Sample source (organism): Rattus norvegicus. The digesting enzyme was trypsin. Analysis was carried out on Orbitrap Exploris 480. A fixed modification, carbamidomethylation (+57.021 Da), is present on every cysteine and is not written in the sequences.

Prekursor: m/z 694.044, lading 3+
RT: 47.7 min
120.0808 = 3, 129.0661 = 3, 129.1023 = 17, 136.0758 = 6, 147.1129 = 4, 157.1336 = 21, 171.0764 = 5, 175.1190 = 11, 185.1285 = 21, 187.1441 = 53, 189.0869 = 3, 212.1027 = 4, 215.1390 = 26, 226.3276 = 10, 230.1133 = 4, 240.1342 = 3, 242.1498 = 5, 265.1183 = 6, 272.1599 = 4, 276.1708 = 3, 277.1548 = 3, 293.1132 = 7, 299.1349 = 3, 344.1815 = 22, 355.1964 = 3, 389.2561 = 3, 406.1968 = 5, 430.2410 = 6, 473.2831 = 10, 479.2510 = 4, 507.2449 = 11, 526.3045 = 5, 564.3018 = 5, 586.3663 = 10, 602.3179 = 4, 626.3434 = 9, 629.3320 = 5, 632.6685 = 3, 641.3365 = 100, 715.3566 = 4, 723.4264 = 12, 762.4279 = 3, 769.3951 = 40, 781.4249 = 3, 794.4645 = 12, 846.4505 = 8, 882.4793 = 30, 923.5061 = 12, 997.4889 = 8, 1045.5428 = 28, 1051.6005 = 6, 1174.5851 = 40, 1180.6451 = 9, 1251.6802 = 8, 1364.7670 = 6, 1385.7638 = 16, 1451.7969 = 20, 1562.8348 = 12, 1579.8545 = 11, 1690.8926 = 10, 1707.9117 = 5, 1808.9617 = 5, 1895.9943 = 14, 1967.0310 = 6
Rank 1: LASTQQSLAEKEAHLANLR [secure, 99%]
Molecular formula: C88H150N28O30; Bonds covered: 16 of 18; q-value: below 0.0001; Organism: Rattus norvegicus; Residues the ladder does not order: A16-L18
Peak assignments:
mz,ion
175.1190,y1
473.2831,y4
586.3663,y5
723.4264,y6
794.4645,y7
923.5061,y8
1051.6005,y9
526.3045,y9²⁺
1180.6451,y10
1251.6802,y11
626.3434,y11²⁺
1364.7670,y12
1451.7969,y13
1579.8545,y14
1707.9117,y15
1808.9617,y16
1895.9943,y17
632.6685,y17³⁺
1967.0310,y18
185.1285,b2
272.1599,b3
1562.8348,y14-NH3
781.4249,y14-H2O²⁺
1690.8926,y15-NH3
355.1964,b4-H2O
157.1336,a2
Probably co-isolated: TIEYLQPNPASR, 2+, precursor 694.86. Ions: b2 215.1390, b3 344.1815, y4 430.2410, b4 507.2449, y6 641.3365, y7 769.3951, y8 882.4793, y9 1045.5428, y10 1174.5851